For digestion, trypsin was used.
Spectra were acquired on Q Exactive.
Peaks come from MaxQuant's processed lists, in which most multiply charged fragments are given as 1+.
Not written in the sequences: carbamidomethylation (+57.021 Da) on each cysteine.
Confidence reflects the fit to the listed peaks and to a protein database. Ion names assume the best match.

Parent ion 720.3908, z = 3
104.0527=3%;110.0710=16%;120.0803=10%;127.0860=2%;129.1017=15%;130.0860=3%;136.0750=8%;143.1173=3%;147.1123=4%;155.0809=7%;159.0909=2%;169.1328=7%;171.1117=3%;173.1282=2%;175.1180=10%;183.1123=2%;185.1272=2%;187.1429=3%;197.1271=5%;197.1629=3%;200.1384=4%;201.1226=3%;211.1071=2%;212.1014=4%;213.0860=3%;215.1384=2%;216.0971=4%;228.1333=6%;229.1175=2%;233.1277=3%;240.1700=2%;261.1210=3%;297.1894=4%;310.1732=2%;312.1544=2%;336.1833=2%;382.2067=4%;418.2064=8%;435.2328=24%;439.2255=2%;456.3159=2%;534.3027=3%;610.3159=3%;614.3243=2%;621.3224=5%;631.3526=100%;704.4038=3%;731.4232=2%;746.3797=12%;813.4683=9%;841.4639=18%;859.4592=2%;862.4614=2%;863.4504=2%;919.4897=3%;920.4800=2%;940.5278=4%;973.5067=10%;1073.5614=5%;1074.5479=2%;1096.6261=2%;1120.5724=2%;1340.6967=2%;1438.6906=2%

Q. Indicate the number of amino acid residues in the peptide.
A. Number of residues: 20.

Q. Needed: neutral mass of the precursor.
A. The value is 2158.151 Da, the product of (m/z − 1.00728) and 3.

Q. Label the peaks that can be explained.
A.
| m/z | ion |
|---|---|
| 104.0527 | imm. M |
| 127.0860 | int. GP-CO |
| 136.0750 | imm. Y |
| 143.1173 | int. GI-CO |
| 155.0809 | int. GP |
| 169.1328 | int. PV-CO |
| 171.1117 | int. GI |
| 173.1282 | int. LS-CO |
| 175.1180 | y1 |
| 183.1123 | int. LS-H2O |
| 187.1429 | int. IT-CO |
| 197.1271 | int. PV |
| 200.1384 | int. IN-CO |
| 201.1226 | int. LS |
| 212.1014 | int. GPG |
| 213.0860 | int. DP |
| 215.1384 | int. IT |
| 228.1333 | int. IN |
| 229.1175 | int. LD |
| 233.1277 | int. PY-CO |
| 261.1210 | int. PY |
| 312.1544 | int. DPV |
| 382.2067 | int. PGIN |
| 418.2064 | y3-NH3 |
| 435.2328 | y3 |
| 456.3159 | b4 |
| 534.3027 | y4 |
| 610.3159 | int. PGINLD |
| 614.3243 | y5-NH3 |
| 631.3526 | y5 |
| 731.4232 | b7 |
| 746.3797 | y6 |
| 859.4592 | y7 |
| 862.4614 | b8 |
| 919.4897 | b9 |
| 973.5067 | y8 |
| 1073.5614 | b11 |

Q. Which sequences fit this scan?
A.
- KITLSSTMGPGINLDPVPYR - firm, 99%

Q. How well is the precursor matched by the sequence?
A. The error is +2.3 ppm relative to the theoretical m/z of 720.3892.

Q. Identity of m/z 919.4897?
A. m/z 919.4897: b9, the first 9 residues (KITLSSTMG), charge 1+.

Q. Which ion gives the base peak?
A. m/z 631.3526: y5, the last 5 residues (PVPYR), charge 1+.

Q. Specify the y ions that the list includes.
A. y1, y3, y4, y5, y6, y7 and y8.